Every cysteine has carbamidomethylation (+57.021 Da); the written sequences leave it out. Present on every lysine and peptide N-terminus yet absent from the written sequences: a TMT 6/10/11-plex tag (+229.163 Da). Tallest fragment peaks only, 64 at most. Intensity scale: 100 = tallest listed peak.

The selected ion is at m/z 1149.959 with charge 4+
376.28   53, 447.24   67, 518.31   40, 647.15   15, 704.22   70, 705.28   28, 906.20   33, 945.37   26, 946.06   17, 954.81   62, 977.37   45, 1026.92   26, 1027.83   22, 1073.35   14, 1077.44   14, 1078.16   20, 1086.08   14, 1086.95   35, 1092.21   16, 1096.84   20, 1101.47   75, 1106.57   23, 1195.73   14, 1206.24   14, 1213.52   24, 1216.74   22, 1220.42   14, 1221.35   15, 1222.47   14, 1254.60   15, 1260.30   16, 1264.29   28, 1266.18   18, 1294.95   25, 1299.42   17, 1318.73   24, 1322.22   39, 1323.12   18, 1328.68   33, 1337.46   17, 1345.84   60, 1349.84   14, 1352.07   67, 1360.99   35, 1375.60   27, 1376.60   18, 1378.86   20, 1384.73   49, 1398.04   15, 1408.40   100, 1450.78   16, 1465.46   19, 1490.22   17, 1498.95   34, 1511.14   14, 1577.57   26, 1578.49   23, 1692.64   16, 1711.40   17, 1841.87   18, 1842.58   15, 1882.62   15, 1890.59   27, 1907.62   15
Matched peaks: 376.28: y1 +K | 447.24: y2 +A | 518.31: y3 +A | 704.22: y5 +GE | 1101.47: y18(2+) | 1213.52: y20(2+) +GS[Phospho] | 1264.29: y21(2+) +T | 1345.84: y22(2+) +Y | 906.20: b6 | 977.37: b7 +A | 1220.42: b9 +NE | 1577.57: b12 +DEL | 1692.64: b13 +D | 1907.62: b15 +NT | 1498.95: b25(2+) | 1711.40: b28(2+) +S[Phospho]EE | 1073.35: b8-H2O | 1841.87: b31-H3PO4(2+) | 1890.59: b31(2+) or b15-NH3 | 705.28: y5 isotope | 1578.49: b12 isotope
Sequences that fit:
#1 EDEDGMANEDELDNTYTGS[Phospho]GDEDALS[Phospho]EEDDELGEAAK (0.25)
#2 EDEDGMANEDELDNT[Phospho]YTGSGDEDALS[Phospho]EEDDELGEAAK (0.25)
#3 EDEDGMANEDELDNT[Phospho]YTGS[Phospho]GDEDALSEEDDELGEAAK (0.15)
#4 EDEDGMANEDELDNTYT[Phospho]GSGDEDALS[Phospho]EEDDELGEAAK (0.10)
Localization is not certain.

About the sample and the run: The sample derives from Homo sapiens. Experimental condition: strain: HEK293T; material: cells; extract: phosphopeptide enrichment (Fe-NTA); fraction: 1. The peptides come from proteins digested with trypsin. Measured on Orbitrap Fusion Lumos (CID). Fragment tolerance: 0.5 m/z.